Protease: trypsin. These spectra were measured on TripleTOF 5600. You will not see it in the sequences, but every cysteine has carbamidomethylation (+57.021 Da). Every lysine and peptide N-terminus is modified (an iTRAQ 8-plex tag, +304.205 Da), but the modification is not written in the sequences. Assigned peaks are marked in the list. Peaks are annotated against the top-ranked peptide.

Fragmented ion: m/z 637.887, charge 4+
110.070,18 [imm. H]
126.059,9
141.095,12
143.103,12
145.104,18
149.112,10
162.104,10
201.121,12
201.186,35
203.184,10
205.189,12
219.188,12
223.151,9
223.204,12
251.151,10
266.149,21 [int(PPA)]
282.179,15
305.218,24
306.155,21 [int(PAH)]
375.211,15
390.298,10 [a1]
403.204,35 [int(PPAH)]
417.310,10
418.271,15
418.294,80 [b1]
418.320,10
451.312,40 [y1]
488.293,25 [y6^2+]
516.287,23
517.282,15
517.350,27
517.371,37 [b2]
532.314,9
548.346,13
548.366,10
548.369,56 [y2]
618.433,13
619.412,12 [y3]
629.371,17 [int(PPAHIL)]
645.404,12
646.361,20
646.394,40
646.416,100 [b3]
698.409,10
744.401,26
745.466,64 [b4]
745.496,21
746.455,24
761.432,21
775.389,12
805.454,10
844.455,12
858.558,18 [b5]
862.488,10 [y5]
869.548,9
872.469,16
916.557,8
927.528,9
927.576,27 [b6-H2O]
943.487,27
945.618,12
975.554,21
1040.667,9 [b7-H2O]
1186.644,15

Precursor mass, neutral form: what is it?
Taking the proton mass 1.00728 off the m/z and then multiplying by 4 gives 2547.519 Da.

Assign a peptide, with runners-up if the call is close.
IVEVLSIPPAHILDQAPK
Chance of being right: 99%

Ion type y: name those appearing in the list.
y1, y2, y3, y5 and y6.